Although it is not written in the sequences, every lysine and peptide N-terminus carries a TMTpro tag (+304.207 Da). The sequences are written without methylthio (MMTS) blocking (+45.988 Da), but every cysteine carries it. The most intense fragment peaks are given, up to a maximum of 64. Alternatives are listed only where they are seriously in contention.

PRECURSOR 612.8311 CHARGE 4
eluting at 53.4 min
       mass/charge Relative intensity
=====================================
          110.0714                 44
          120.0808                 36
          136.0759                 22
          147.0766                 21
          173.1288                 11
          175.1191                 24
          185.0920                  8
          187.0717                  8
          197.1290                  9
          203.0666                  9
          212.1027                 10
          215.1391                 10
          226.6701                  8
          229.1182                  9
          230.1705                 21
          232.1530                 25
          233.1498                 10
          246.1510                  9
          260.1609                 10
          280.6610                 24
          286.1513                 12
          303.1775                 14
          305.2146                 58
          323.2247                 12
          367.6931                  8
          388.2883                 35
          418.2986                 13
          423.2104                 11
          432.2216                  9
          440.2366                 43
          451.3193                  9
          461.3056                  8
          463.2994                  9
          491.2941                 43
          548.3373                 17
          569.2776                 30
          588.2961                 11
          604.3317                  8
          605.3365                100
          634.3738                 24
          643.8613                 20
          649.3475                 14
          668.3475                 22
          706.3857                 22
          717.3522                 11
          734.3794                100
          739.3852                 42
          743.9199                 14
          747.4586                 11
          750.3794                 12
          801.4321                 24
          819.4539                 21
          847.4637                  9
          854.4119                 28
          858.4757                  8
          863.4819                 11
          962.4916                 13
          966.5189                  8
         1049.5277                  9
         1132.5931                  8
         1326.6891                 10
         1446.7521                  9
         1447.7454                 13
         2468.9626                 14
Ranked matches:
1. WNELDSLKDAVEHQR (confidence 0.99)
Formula: C95[13C]14H172N26[15N]4O33
Theoretical neutral mass: 2447.3054 Da
Precursor error: -4.1 ppm
Matched intensity: 59%
Protein match: Kinectin (KTN1, Q86UP2)
Taxon: Homo sapiens
Termini: one end was not made by the enzyme
Fragment assignments:
immonium H: 110.0714
y1: 175.1191
int DA: 187.0717
int DS: 203.0666
int LD: 229.1182
y2-NH3: 286.1513
y2: 303.1775
whole tag: 305.2146
y3-NH3: 423.2104
y3: 440.2366
a1: 463.2994
b1: 491.2941
int KD: 548.3373
y4: 569.2776
b2: 605.3365
y8++: 643.8613
y5: 668.3475
a3: 706.3857
b3-NH3: 717.3522
b3: 734.3794
y6: 739.3852
y10++: 743.9199
y11++: 801.4321
b4: 847.4637
y7: 854.4119
b5: 962.4916
b6: 1049.5277

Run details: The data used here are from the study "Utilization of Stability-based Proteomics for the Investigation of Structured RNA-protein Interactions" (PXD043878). The sample is from Homo sapiens. Recorded for this sample: strain: LNCaP; material: nuclear lysate. Cleaved with trypsin. MS2 spectra: HCD, acquired on Orbitrap Exploris 480.